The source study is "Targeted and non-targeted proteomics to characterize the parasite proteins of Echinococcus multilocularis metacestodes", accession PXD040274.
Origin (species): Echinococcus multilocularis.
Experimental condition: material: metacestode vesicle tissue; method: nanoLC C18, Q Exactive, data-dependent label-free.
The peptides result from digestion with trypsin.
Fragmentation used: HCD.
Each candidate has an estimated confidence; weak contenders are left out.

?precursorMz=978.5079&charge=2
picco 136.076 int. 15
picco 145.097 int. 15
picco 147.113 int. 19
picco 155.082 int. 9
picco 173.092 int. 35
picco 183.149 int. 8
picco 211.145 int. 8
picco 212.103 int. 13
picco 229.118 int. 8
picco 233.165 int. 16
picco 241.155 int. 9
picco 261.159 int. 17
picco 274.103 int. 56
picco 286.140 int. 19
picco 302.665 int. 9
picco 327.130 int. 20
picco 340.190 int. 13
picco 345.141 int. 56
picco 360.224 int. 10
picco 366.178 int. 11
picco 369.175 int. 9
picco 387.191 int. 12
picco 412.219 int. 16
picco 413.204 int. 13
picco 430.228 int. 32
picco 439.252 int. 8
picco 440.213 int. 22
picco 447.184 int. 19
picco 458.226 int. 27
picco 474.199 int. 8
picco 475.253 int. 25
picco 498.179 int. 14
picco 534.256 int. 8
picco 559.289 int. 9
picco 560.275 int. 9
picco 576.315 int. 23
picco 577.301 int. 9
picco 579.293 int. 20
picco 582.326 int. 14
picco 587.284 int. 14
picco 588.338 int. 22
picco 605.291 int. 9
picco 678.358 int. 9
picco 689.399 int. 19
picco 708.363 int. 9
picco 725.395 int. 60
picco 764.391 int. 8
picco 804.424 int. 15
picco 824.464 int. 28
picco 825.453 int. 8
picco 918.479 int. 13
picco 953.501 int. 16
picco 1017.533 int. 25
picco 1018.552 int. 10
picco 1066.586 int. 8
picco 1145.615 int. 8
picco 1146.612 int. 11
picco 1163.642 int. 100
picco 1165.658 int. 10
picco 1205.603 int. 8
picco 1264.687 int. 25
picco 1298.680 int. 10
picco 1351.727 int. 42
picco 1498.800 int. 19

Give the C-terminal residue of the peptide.
Lysine, symbol K.

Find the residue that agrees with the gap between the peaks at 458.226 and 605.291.
Subtraction gives 147.065, which matches the residue mass of phenylalanine (F) (147.068).

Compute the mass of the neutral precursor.
The expression (m/z − 1.00728) × 2 evaluates to 1955.001 Da.

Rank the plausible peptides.
ATGDLFSTPLEVHIDNVK
How sure: 0.99

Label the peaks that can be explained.
| m/z | ion |
|---|---|
| 1163.642 | y10 |
| 725.395 | y6 |
| 345.141 | b4 |
| 274.103 | int. TGD |
| 1351.727 | y12 |
| 173.092 | b2 |
| 430.228 | a5 |
| 824.464 | y7 |
| 458.226 | b5 |
| 475.253 | y4 |
| 1264.687 | y11 |
| 576.315 | int. PLEVH |
| 588.338 | y5 |
| 440.213 | b5-H2O |
| 327.130 | b4-H2O |
| 1498.800 | y13 |
| 286.140 | int. GDL |
| 147.113 | y1 |
| 689.399 | int. PLEVHI |
| 261.159 | int. LF |
| 953.501 | y8 |
| 233.165 | int. LF-CO |
| 145.097 | a2 |
| 582.326 | y10^2 |
| 587.284 | b6-H2O |
| 212.103 | b3-H2O |
| 340.190 | int. PLE |
| 387.191 | int. TGDL |
| 1146.612 | y10-NH3 |
| 366.178 | int. EVH |
| 360.224 | y3 |
| 577.301 | a6 |
| 605.291 | b6 |
| 708.363 | y6-NH3 |
| 155.082 | b2-H2O |
| 1066.586 | y9 |
| 229.118 | int. DL |
| 183.149 | int. PL-CO |
| 211.145 | int. PL |

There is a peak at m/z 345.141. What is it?
m/z 345.141 is due to b4, that is, the first 4 residues (ATGD), charge 1+.

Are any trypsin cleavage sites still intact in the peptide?
Zero missed sites.